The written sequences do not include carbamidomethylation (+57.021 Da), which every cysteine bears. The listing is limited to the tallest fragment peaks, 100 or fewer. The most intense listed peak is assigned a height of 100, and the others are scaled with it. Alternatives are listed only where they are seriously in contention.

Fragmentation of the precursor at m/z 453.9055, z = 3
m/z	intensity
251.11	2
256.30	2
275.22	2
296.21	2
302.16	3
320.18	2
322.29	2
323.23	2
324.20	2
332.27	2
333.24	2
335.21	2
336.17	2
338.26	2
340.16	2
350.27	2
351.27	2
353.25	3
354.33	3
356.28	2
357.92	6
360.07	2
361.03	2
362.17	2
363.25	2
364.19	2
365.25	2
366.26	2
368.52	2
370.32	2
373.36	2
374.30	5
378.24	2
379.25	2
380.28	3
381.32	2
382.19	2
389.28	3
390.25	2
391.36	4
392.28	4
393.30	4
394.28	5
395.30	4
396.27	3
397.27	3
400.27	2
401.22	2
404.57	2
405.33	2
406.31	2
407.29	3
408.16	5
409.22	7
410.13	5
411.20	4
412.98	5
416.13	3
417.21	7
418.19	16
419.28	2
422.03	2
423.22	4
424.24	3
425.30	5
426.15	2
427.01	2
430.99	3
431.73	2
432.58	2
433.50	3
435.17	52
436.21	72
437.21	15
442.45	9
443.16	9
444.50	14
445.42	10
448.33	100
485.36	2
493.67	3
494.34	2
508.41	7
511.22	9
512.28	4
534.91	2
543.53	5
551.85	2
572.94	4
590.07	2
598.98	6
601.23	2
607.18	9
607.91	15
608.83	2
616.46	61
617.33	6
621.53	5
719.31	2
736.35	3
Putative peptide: KSEYNNLHVQK
Assignment confidence: 95%
Not ruled out: none close
Modifications: none; Chemical formula: C59H94N18O19; Monoisotopic mass: 1358.6943 Da; Error: +0.3 ppm; Explained intensity: 30%; Bonds covered: 4 of 10; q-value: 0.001; From protein: Probable M18 family aminopeptidase 1 (apeA, P0C925); Protein positions: 314-324; Taxon: Borreliella burgdorferi; Neutral mass: 1358.695 Da; Order not fixed by the main ion series: S2-N6, V9-K11
Fragment matches: p-H2O+++ (448.33) | y10++ (616.46) | y4 (511.22) | b10++ or y10-H2O++ (607.18) | y3 (374.30) | y4 iso1 (512.28) | b6 (736.35)

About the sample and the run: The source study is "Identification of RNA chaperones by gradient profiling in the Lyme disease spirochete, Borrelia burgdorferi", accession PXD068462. Source organism: Borreliella burgdorferi. Proteolysis: trypsin. Recorded with CID fragmentation (instrument: LTQ Orbitrap Velos). MS2 resolution: low (0.5 m/z tolerance).